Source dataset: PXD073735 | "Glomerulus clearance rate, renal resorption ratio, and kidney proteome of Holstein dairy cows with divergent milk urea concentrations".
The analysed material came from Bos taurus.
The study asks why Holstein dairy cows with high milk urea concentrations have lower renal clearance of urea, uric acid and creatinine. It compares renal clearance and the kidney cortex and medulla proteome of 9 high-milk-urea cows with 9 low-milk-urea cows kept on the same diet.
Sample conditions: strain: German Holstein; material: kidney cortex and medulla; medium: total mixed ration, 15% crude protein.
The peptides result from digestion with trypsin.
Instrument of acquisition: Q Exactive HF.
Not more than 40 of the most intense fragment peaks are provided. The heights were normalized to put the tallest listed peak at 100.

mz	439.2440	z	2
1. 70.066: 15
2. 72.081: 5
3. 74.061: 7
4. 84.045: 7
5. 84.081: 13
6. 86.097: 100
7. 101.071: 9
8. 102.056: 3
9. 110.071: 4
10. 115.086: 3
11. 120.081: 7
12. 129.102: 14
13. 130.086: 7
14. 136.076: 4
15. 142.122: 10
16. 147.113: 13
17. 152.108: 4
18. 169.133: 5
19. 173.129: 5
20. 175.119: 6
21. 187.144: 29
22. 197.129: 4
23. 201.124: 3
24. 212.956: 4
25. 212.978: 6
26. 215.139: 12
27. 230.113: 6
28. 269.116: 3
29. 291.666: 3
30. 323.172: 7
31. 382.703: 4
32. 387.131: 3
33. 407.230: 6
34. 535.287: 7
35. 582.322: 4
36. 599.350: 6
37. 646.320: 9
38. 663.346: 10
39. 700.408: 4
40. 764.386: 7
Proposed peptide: LTQQM(+15.99)IK, 99%
Error: -0.5 ppm
Intensity explained: 71%
Bond coverage: 5 of 6
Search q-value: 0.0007
From protein: Rho-associated protein kinase 2 (ROCK2, Q28021)
Location: 1077-1083
Stretches of unproven order: M5-I6
Assigned peaks: 74.06 = imm(T); 84.05 = imm(Q-NH3); 84.08 = imm(K-NH3); 86.10 = imm(L/I); 101.07 = imm(Q); 129.10 = y1-H2O; 130.09 = y1-NH3; 147.11 = y1; 187.14 = a2; 197.13 = b2-H2O; 215.14 = b2; 230.11 = internal TQ; 382.70 = y6++; 407.23 = y3; 535.29 = y4; 599.35 = y5-CH4SO; 646.32 = y5-NH3; 663.35 = y5; 764.39 = y6